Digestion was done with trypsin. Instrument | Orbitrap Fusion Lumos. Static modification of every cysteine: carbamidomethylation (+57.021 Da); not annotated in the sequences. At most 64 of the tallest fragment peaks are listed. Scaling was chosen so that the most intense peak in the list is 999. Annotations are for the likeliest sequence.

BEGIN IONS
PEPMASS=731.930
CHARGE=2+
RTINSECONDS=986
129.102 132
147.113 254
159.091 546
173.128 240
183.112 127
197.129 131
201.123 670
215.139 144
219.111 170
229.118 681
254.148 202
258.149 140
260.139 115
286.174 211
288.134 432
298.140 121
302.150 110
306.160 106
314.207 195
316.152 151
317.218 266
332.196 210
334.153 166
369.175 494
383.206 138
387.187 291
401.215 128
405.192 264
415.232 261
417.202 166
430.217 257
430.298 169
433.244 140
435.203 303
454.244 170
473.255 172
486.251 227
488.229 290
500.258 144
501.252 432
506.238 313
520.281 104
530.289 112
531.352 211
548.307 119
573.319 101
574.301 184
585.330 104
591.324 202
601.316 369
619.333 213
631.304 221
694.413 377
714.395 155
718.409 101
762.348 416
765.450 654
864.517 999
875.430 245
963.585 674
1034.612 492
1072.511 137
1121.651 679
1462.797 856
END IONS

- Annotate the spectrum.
  y(1): 147.11
y(3): 317.22
y(4): 430.30
y(5): 531.35
y(6): 694.41
y(7): 765.45
y(8): 864.52
y(9): 963.59
y(11): 1121.65
b(2): 229.12
y(1)-H2O: 129.10
a(2): 201.12
a(3): 314.21
int. TIA: 286.17
int. DIS-H2O: 298.14
int. DIS: 316.15
int. DISA: 387.19
int. VVAY: 433.24

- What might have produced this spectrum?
  #1 IDISAVVAYTIAVK [0.99]

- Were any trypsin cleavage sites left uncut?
  None present.

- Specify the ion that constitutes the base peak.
  The peak at m/z 864.517 belongs to y(8), i.e. the last 8 residues (VAYTIAVK), charge 1+.

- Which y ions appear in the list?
  y1, y3, y4, y5, y6, y7, y8, y9 and y11.

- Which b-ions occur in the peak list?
  b2.